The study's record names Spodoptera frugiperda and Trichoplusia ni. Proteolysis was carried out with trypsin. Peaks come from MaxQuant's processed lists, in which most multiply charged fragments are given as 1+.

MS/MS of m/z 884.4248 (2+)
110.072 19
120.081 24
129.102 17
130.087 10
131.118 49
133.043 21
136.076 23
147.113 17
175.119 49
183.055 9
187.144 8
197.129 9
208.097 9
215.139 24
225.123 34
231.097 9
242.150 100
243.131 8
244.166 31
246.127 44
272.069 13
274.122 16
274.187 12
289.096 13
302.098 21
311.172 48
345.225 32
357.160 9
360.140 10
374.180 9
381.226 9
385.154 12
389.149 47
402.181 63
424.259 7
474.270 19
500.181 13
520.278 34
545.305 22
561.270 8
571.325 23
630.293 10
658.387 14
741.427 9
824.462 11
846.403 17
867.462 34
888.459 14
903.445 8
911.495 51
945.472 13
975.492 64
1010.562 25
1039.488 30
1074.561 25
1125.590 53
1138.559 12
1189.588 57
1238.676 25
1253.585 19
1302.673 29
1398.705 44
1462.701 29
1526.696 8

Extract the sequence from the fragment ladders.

The uncharged mass of the precursor at m/z 884.4248 (2+) is 1766.835 Da.

With water plus a proton (19.018) as the starting point, the y ladder from the C-terminus reads:
y1 175.119: +156.101 = R
y2 274.187: +99.068 = V
y3 345.225: +71.038 = A
y4 474.270: +129.045 = E
y5 545.305: +71.035 = A
y6 658.387: +113.082 = L/I
y ion 1039.488: +381.101 = a stretch of undetermined residues
y ion 1138.559: +99.071 = V
y ion 1253.585: +115.026 = D
y ion 1526.696: +273.111 = a gap that could be C(+57.02) + L/I, or S + W
Difference between MH+ and the last y ion: 241.15 = a gap that could be L/I + Q

b series, read from the N-terminus, beginning at a proton (1.007):
b2 242.150: +241.143 = a gap that could be L/I + Q
b3 402.181: +160.031 = C(+57.02)
b5 630.293: +228.112 = a gap that could be D + L/I, or E + V, or M + P

Between the cleavages of b 402.181 and y 1253.585, by the precursor mass: 113.08 = L/I

These steps get as far as {241.143}C(+57.02)LDV{381.101}LAEAVR, leaving the gaps open. Read L as L or I.

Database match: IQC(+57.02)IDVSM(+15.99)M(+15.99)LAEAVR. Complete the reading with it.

IQ accounts for the 241.143 gap (calc. 241.143).
SM(+15.99)M(+15.99) accounts for the 381.101 gap (calc. 381.103).
Its calculated mass is 1766.837 Da, and the precursor gives 1766.835.

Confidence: confident, 99%
Matched peaks: 175.12 = y1 +R | 274.19 = y2 +V | 345.23 = y3 +A | 474.27 = y4 +E | 545.31 = y5 +A | 658.39 = y6 +L | 1039.49 = y9 +SM(+15.99)M(+15.99) | 1138.56 = y10 +V | 1253.59 = y11 +D | 1526.70 = y13 +C(+57.02)I | 242.15 = b2 +IQ | 402.18 = b3 +C(+57.02) | 630.29 = b5 +ID | 741.43 = y7-CH4SO | 888.46 = y8-CH4SO | 975.49 = y9-CH4SO | 1074.56 = y10-CH4SO | 561.27 = y10-NH3 2+ | 1189.59 = y11-CH4SO | 1302.67 = y12-CH4SO | 1462.70 = y13-CH4SO | 225.12 = b2-NH3 | 385.15 = b3-NH3 | 389.15 = internal C(+57.02)ID | 133.04 = immonium C(cam)